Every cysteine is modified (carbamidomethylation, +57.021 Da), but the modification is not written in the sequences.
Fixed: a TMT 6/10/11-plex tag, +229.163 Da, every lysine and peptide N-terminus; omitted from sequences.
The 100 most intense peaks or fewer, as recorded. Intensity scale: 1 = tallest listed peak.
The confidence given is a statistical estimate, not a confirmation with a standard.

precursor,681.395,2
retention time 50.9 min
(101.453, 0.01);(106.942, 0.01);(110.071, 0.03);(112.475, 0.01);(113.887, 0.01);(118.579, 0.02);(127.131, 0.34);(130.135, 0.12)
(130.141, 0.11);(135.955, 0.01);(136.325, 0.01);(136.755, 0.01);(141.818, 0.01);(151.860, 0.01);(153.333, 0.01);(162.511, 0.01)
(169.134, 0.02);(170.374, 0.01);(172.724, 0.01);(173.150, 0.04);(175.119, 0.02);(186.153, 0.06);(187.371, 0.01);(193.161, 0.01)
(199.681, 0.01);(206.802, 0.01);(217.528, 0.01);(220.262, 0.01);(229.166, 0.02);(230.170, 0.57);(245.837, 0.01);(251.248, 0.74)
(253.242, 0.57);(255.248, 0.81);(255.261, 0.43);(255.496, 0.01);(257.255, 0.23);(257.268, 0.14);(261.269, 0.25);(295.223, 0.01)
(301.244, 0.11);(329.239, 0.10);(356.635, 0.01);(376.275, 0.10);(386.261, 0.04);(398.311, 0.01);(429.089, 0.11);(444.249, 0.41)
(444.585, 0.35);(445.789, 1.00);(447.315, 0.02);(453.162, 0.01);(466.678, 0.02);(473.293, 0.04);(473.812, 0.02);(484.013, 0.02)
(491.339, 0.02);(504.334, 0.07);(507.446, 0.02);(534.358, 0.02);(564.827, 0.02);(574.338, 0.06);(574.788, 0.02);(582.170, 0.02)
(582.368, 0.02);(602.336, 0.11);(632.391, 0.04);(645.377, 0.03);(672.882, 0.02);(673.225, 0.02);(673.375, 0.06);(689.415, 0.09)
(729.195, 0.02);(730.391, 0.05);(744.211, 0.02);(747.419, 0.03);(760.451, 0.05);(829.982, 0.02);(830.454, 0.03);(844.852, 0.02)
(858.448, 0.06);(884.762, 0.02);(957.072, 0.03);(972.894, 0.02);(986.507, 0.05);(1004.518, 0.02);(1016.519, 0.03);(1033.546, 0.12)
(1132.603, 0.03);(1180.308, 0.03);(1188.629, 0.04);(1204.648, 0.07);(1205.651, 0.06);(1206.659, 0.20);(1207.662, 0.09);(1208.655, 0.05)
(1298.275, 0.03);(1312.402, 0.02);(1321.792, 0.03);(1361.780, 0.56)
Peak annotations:
* 376.275 = y1
* 504.334 = y2
* 632.391 = y3
* 689.415 = y4
* 760.451 = y5
* 1033.546 = y8
* 329.239 = b1
* 386.261 = b2
* 473.293 = b3
* 602.336 = b4
* 673.375 = b5
* 730.391 = b6
* 858.448 = b7
* 986.507 = b8
* 1016.519 = y8-NH3
* 301.244 = a1
* 574.338 = a4
* 645.377 = a5
* 830.454 = a7
* 672.882 = parent-NH3²⁺
* 1361.780 = parent
* 230.170 = cleaved tag
* 127.131 = reporter
* 130.135 = reporter
* 130.141 = reporter
Possible identities: {"VGSEAGQQK": 0.90}
PTMs: only the fixed ones
Calculated monoisotopic mass: 1360.7716 Da
Matched intensity: 31%
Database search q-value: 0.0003
From protein: Calponin-homology (CH) domain-containing protein (A0A3Q2E459)
Protein positions: 402-410
Protein's organism: Cyprinodon variegatus
Residues the ladder does not order: none

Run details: Sample source (organism): Cyprinodon variegatus. Experimental condition: run type: fraction series; material: liver; sex: male; TMT mix: 5 ethinyl estradiol 100 ng/L pools and 5 solvent control (DMSO) pools; time: 7 days exposure. The digesting enzyme was trypsin. The experiment used LTQ Orbitrap Elite as its mass spectrometer.